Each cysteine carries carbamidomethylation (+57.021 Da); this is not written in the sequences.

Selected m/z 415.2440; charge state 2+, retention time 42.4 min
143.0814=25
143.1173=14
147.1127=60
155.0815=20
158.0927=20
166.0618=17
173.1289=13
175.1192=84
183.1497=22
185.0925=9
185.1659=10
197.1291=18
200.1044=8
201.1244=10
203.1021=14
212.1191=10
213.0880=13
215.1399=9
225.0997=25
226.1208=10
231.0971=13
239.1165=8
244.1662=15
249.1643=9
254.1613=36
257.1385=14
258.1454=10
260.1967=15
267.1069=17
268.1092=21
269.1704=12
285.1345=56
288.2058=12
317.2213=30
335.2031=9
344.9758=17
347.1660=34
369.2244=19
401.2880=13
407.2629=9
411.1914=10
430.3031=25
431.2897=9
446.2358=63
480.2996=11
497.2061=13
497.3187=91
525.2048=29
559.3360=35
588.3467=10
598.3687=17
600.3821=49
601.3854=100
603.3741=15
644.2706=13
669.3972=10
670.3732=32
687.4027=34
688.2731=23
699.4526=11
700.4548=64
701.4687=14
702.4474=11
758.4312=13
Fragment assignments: 147.1127 -> y1+ | 260.1967 -> y2+ | 317.2213 -> y3+ | 430.3031 -> y4+ | 687.4027 -> y6+ | 143.0814 -> b2+ | 669.3972 -> y6-H2O+ | 670.3732 -> y6-NH3+ | 335.2031 -> y6-H2O++
Best candidate: AAQEIGIK
ID confidence: 50%
Other possibilities: AAQELGIK - 50%
Mass alone cannot separate the I and L versions.
Precursor neutral mass: 828.473 Da

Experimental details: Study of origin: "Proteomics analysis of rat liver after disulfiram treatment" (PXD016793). The analysed material came from Rattus norvegicus. The sample: strain: Sprague-Dawley; material: liver; treatment: disulfiram; dose: 100 mg/kg body weight; medium: standard diet; time: 12 weeks. Protein digestion was performed with trypsin. The spectra come from Q Exactive, and fragmentation was by HCD.